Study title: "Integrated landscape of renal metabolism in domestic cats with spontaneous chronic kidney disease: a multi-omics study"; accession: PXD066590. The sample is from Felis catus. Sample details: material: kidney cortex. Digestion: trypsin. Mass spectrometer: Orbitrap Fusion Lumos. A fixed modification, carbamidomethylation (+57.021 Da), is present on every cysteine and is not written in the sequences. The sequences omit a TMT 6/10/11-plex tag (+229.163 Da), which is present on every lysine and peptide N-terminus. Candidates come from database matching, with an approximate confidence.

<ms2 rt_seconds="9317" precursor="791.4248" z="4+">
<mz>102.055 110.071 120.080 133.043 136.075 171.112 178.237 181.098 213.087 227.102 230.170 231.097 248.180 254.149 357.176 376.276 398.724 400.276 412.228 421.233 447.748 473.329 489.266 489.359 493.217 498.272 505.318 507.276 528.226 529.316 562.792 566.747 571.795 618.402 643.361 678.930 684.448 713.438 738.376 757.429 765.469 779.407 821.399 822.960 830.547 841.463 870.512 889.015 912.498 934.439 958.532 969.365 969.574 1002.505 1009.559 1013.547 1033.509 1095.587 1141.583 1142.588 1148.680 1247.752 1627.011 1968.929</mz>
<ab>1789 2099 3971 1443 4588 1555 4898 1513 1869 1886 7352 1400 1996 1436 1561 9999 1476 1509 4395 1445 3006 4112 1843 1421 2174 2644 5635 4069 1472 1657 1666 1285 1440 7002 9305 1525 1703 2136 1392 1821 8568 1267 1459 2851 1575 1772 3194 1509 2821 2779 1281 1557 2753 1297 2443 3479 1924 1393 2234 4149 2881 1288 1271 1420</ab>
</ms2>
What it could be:
* AVENPTATEIQDVCSAVGLNVFLEK (prob. 99%)
Elemental formula: C133[13C]8H230N32[15N]2O45S
Error: +0.5 ppm
Share of listed intensity explained: 45%
Bonds covered: 13 of 24
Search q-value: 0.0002
Protein: Signal recognition particle 19 kDa protein (SRP19, A0ABI7Z606)
Position in protein: 40-64
Fragment matches:
376.276  y1
505.318  y2
618.402  y3
765.469  y4
1148.680  y8
1247.752  y9
400.276  b2
529.316  b3
643.361  b4
841.463  b6
912.498  b7
1013.547  b8
1142.588  b9
357.176  internal IQD
489.266  internal VFLE
102.055  imm. E
120.080  imm. F
133.043  imm. C(cam)
230.170  intact tag